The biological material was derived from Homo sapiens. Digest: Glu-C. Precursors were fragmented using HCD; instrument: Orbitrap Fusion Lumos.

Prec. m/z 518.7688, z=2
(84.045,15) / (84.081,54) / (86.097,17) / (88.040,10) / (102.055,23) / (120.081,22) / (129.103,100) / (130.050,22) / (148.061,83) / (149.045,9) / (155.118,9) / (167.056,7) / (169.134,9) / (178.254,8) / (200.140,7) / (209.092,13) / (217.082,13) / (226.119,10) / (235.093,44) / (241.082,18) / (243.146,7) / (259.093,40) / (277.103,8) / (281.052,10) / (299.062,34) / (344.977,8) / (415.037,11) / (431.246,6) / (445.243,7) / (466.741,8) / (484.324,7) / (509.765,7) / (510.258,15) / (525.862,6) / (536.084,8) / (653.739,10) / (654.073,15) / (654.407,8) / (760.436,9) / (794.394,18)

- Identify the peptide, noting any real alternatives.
  NKKLFEEE
Posterior probability: 98%

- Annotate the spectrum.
  imm E-18 at 84.045 | imm K-17 at 84.081 | imm L/I at 86.097 | imm E at 102.055 | imm F at 120.081 | y1-18 at 130.050 | y1 at 148.061 | b2-17 at 226.119 | b2 at 243.146 | y2-18 at 259.093 | y2 at 277.103 | b7(2+) at 445.243 | b4 at 484.324 | prec-18(2+) at 509.765 | prec-17(2+) at 510.258 | b6 at 760.436 | y6 at 794.394

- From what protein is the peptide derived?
  Large ribosomal subunit protein bL9m (MRPL9, Q9BYD2), residues 136 to 143.

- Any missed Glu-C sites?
  2 (after E6 and E7).